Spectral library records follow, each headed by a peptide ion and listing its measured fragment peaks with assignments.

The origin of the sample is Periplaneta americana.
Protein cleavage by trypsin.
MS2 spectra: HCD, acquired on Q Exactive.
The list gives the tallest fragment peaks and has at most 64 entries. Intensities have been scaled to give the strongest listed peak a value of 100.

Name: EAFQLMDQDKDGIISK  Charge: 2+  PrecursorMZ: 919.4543
101.071 / 9% (immonium Q)
120.081 / 59% (immonium F)
129.102 / 20% (y1-H2O)
130.086 / 5% (y1-NH3)
147.113 / 30% (y1)
165.103 / 18%
173.092 / 12% (a2)
183.077 / 6% (b2-H2O)
201.087 / 44% (b2)
216.135 / 19% (y2-H2O)
234.145 / 100% (y2)
242.150 / 4% (int QL)
276.134 / 70% (int FQ)
302.150 / 13%
330.144 / 23% (b3-H2O)
347.172 / 21% (int AFQ)
347.228 / 47% (y3)
348.154 / 23% (b3)
365.181 / 15%
389.219 / 11% (int FQL)
448.219 / 9% (a4)
458.207 / 22% (b4-H2O)
459.203 / 5%
460.256 / 5% (int AFQL)
476.213 / 30% (b4)
517.334 / 45% (y5)
561.299 / 9% (a5)
571.285 / 22% (b5-H2O)
589.297 / 22% (b5)
632.358 / 16% (y6)
681.847 / 5% (y12++)
736.866 / 10% (y13-H2O++)
737.363 / 18% (y13-NH3++)
745.874 / 13% (y13++)
760.455 / 22% (y7)
819.416 / 20% (y14++)
835.359 / 5% (b7)
854.931 / 6% (y15++)
855.421 / 5%
875.482 / 10% (y8)
885.424 / 5%
903.374 / 15%
910.450 / 29% (precursor-H2O++)
911.437 / 11%
986.519 / 17% (y9-NH3)
1003.554 / 24% (y9)
1004.531 / 10%
1016.476 / 22%
1100.548 / 4% (y10-H2O)
1101.542 / 9% (y10-NH3)
1118.569 / 52% (y10)
1129.551 / 5%
1231.582 / 6% (y11-H2O)
1249.606 / 78% (y11)
1251.591 / 12%
1321.545 / 10%
1362.698 / 34% (y12)
1378.600 / 5% (b12)
1379.574 / 10%
1473.686 / 12% (b13-H2O)
1474.668 / 11% (b13-NH3)
1491.701 / 16%
1492.654 / 13%
1604.734 / 10% (b14)
ID confidence: near certain, 99%

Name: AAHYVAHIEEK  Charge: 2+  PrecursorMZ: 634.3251
104.033 / 9%
110.071 / 100% (immonium H)
147.112 / 14% (y1)
154.617 / 12%
224.716 / 13%
258.146 / 15% (y2-H2O)
262.129 / 16% (b3-H2O)
276.155 / 19% (y2)
280.140 / 70% (b3)
301.127 / 15% (int HY)
379.748 / 11%
387.181 / 12% (y3-H2O)
401.166 / 11%
471.238 / 10%
517.600 / 10%
518.277 / 10% (y4)
550.295 / 12%
563.287 / 79% (y9++)
613.301 / 14% (b6)
726.368 / 17% (y6)
750.360 / 17% (b7)
825.437 / 61% (y7)
988.502 / 68% (y8)
1236.922 / 12%
1277.640 / 13%
ID confidence: near certain, 99%

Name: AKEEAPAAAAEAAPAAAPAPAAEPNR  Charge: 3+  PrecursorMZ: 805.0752
102.497 / 4%
103.635 / 2%
141.102 / 10% (int AP-CO)
154.580 / 2%
169.097 / 16% (int AP)
224.316 / 3%
224.334 / 2%
232.297 / 2%
240.134 / 25% (int APA)
254.172 / 2%
283.177 / 4%
311.171 / 21% (b3-H2O)
326.118 / 2%
369.179 / 3% (y7-NH3++)
377.697 / 22% (y7++)
382.209 / 3% (int PAAAA)
386.213 / 4% (y3)
413.210 / 3% (y8++)
420.215 / 3% (b9++)
458.222 / 3% (b4)
461.737 / 3% (y9++)
497.261 / 3% (y10++)
511.248 / 2% (b5-H2O)
529.263 / 5% (b5)
555.774 / 5% (b12++)
582.286 / 11% (b13-H2O++)
591.300 / 3% (b13++)
616.821 / 3% (y13++)
617.323 / 5%
626.312 / 3% (b6)
653.325 / 5%
697.349 / 3% (b7)
754.385 / 22% (y7)
839.413 / 7% (b9)
910.458 / 5% (b10)
913.452 / 3%
922.474 / 100% (y9)
993.506 / 15% (y10)
1064.530 / 4% (y11)
1110.534 / 9% (b12)
1181.587 / 18% (b13)
1182.568 / 10%
1232.642 / 30% (y13)
1323.666 / 3%
1390.048 / 2%
ID confidence: near certain, 99%

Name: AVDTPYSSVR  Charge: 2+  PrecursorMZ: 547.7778
109.050 / 4%
136.572 / 5%
142.291 / 4%
143.118 / 100% (a2)
160.748 / 4%
163.533 / 6%
171.113 / 37% (b2)
175.119 / 7% (y1)
189.087 / 8% (int DT-CO)
217.082 / 24% (int DT)
286.139 / 11% (b3)
354.690 / 8% (y6++)
387.188 / 7% (b4)
448.249 / 9% (y4)
453.717 / 9% (y8-H2O++)
611.309 / 9% (y5)
651.426 / 5%
708.366 / 98% (y6)
809.412 / 11% (y7)
810.426 / 5%
906.417 / 22% (y8-H2O)
924.443 / 86% (y8)
ID confidence: near certain, 99%

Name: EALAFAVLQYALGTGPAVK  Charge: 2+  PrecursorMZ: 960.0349
110.071 / 14%
154.631 / 18%
154.671 / 16%
165.959 / 15%
193.029 / 16%
201.087 / 20% (b2)
237.911 / 14%
296.160 / 20% (b3-H2O)
314.168 / 18% (b3)
471.290 / 28% (y5)
532.280 / 21% (b5)
603.310 / 29% (b6)
629.355 / 65% (y7)
684.358 / 20% (b7-H2O)
702.375 / 24% (b7)
742.441 / 32% (y8)
813.476 / 71% (y9)
976.535 / 61% (y10)
1104.586 / 37% (y11)
1217.665 / 100% (y12)
1316.730 / 70% (y13)
1387.787 / 47% (y14)
ID confidence: near certain, 99%